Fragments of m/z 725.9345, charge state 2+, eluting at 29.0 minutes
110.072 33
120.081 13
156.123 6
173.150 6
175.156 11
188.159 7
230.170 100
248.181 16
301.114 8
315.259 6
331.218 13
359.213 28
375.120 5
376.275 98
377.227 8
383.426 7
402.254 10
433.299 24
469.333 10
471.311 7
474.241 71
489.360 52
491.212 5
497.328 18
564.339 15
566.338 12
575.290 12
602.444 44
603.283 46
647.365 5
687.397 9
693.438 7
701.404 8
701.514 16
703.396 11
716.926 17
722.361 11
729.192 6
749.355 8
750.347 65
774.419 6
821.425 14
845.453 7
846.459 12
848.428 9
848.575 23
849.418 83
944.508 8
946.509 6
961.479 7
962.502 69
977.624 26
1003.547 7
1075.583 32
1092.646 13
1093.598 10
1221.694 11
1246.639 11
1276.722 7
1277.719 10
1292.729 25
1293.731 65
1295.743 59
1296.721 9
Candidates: {"(+229.16)-EN(+0.98)EFVLLK(+229.16)": "40%", "(+229.16)-EN(+0.98)EFVLIK(+229.16)": "40%", "(+229.16)-EN(+0.98)EFVILK(+229.16)": "20%"}
The sequence fits with Ile and with Leu.
Fragment matches (best match): 376.275 (y1+), 489.360 (y2+), 602.444 (y3+), 701.514 (y4+), 848.575 (y5+), 977.624 (y6+), 1092.646 (y7+), 359.213 (b1+), 474.241 (b2+), 603.283 (b3+), 750.347 (b4+), 849.418 (b5+), 962.502 (b6+), 1075.583 (b7+), 331.218 (a1+), 575.290 (a3+), 722.361 (a4+), 821.425 (a5+), 716.926 (precursor-H2O++), 491.212 (int. N(+0.98)EFV), 120.081 (imm(F)), 230.170 (tag ion)

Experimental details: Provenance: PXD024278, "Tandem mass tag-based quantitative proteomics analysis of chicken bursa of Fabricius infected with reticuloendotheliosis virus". organism=Gallus gallus. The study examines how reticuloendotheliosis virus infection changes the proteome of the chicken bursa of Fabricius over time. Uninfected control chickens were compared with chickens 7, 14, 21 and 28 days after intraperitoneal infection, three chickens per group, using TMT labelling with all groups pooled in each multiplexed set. Sample conditions: strain: specific-pathogen-free chicken; material: bursa of Fabricius; fraction: 5. Proteins were digested with trypsin. The instrument was Q Exactive Plus, and the fragmentation method was HCD.